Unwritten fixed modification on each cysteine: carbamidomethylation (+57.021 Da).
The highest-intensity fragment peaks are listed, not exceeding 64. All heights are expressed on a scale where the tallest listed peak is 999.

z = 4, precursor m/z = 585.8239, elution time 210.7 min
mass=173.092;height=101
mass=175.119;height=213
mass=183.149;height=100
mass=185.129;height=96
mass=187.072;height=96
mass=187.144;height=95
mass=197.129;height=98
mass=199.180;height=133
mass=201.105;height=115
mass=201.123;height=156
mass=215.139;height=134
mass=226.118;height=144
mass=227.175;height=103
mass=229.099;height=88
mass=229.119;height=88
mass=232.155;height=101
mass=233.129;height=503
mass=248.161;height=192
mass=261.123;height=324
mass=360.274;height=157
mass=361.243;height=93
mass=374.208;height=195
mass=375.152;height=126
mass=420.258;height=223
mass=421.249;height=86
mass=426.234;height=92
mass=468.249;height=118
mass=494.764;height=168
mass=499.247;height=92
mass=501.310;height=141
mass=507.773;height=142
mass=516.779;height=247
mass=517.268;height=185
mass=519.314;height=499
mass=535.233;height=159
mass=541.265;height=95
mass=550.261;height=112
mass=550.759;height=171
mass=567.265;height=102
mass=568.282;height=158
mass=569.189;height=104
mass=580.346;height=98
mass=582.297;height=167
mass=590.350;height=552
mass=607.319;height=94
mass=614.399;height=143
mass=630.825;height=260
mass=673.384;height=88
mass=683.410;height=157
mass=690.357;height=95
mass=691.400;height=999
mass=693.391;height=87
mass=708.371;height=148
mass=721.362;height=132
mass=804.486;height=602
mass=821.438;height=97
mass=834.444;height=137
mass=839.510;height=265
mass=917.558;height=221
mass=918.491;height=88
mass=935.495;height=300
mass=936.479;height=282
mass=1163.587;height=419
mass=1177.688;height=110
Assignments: none made
Peptide candidates: unidentified

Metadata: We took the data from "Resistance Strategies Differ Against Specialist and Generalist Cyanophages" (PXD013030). Recorded for this sample: organism: Synechococcus; treatment: cyanophage infection. The proteins underwent trypsin digestion. Data were collected with HCD fragmentation on Q Exactive.